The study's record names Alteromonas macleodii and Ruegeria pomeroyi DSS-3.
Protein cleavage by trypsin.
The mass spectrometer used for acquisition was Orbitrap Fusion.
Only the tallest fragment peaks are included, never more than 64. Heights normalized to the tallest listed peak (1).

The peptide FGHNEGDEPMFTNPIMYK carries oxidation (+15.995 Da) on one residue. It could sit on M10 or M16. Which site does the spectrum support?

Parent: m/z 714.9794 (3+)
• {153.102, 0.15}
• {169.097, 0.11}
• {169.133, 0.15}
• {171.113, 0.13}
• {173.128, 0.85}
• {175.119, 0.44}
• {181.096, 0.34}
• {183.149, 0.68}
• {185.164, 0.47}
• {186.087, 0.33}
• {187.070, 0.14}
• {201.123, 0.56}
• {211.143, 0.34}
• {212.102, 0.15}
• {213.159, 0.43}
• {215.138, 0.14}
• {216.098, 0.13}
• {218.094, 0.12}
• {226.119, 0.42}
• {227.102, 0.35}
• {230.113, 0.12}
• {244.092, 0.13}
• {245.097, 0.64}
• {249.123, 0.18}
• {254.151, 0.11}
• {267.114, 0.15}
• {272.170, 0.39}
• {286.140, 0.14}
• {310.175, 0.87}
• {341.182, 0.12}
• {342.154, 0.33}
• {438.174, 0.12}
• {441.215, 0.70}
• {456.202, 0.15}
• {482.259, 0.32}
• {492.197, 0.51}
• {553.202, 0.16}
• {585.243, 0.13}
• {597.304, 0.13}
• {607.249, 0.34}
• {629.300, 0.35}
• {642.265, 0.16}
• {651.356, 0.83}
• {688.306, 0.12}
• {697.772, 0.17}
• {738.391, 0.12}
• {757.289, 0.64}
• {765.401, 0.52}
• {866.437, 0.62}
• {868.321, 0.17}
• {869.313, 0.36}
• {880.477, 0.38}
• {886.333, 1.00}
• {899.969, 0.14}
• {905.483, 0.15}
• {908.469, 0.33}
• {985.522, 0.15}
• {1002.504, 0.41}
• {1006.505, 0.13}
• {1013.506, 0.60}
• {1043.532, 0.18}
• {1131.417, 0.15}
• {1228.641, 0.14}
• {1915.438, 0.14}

The modification must be on M10, not on M16, to fit y3 at 441.215, y5 at 651.356 and y7 at 866.437. The modification is located at M10, i.e. FGHNEGDEPM(ox)FTNPIMYK.

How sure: confident
Fragment assignments: {"310.18": "y2", "342.15": "b3", "438.17": "internal-GHNE", "441.22": "y3", "456.20": "b4", "492.20": "b9++", "585.24": "b5", "597.30": "y10-CH4SO++", "629.30": "y10++", "642.27": "b6", "651.36": "y5", "757.29": "b7", "765.40": "y6", "866.44": "y7", "868.32": "b8-H2O", "869.31": "b8-NH3", "886.33": "b8", "1013.51": "y8"}